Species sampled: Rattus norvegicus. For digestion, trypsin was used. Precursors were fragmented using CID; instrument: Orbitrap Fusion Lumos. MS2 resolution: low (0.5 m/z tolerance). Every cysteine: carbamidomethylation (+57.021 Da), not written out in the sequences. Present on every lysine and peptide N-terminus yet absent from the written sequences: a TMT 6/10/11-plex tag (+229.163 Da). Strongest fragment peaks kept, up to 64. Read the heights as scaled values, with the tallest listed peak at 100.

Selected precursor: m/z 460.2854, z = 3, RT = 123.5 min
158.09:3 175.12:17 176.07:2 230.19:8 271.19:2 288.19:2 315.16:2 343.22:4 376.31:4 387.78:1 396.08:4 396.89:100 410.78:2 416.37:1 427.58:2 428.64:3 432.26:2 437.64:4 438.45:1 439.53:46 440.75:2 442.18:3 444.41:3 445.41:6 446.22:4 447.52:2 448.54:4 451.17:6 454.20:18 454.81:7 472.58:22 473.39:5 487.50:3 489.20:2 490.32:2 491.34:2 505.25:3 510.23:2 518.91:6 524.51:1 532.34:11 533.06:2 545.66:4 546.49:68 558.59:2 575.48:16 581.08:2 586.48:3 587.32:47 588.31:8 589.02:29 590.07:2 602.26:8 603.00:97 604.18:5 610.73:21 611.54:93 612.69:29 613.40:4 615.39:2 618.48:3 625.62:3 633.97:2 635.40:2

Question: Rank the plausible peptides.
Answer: LEDKFLR
Probability: 95%
Other possibilities: -

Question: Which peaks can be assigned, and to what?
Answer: y1 (175.12) | b1 (343.22) | y4++ (396.89) | y5++ or b2-H2O (454.20) | b4++ or b2 (472.58) | y6++ (518.91) | b5++ (546.49) | b3 (587.32) | b3 isotope (588.31) | b6++ (603.00)

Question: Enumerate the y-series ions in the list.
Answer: y1, y4 and y6.

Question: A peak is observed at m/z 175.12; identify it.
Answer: The ion observed at m/z 175.12 is y1. It represents the last residue (R), charge 1+.

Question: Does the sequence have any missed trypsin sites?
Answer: 1 skipped, after K4.